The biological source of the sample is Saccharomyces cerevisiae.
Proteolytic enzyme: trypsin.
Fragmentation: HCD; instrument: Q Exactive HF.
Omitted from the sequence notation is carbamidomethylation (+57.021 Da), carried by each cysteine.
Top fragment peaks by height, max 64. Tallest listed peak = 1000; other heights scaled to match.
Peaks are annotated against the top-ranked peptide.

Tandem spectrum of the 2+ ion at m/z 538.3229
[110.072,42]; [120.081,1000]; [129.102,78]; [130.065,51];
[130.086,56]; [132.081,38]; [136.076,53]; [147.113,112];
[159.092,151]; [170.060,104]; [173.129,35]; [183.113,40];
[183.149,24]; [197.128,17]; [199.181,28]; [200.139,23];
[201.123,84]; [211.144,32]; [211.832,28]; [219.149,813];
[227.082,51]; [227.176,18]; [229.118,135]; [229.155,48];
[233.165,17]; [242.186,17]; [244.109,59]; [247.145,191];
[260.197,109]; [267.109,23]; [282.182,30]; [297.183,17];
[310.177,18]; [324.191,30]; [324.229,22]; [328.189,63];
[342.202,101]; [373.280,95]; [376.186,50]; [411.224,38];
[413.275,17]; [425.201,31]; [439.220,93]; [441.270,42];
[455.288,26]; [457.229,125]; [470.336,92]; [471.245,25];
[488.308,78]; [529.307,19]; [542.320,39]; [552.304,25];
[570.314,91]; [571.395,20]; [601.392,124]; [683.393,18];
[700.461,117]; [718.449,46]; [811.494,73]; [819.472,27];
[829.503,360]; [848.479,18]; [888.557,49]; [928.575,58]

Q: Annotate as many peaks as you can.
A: {"y1": 147.113, "y2": 260.197, "y3": 373.280, "y4": 488.308, "y5": 601.392, "y6": 700.461, "y7": 829.503, "y8": 928.575, "b2": 247.145, "b3": 376.186, "y1-H2O": 129.102, "y1-NH3": 130.086, "y2-H2O": 242.186, "y7-H2O": 811.494, "a2": 219.149, "internal LL-CO": 199.181, "internal VE-CO": 201.123, "internal LL": 227.176, "internal VE": 229.118, "internal VEV-H2O": 310.177, "internal EVL-H2O": 324.191, "internal VEV": 328.189, "internal EVL": 342.202, "internal VEVL": 441.270, "internal LDLL": 455.288, "internal EVLD": 457.229, "F immonium": 120.081}

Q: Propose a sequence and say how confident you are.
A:
  FVEVLDLLK (0.99)

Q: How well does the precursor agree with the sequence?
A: The calculated value is m/z 538.3235, and the resulting error is -1.2 ppm.

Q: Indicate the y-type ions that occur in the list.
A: y1, y2, y3, y4, y5, y6, y7 and y8.

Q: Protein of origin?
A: Elongator complex protein 1 (IKI3, Q06706), residues 1296 to 1304.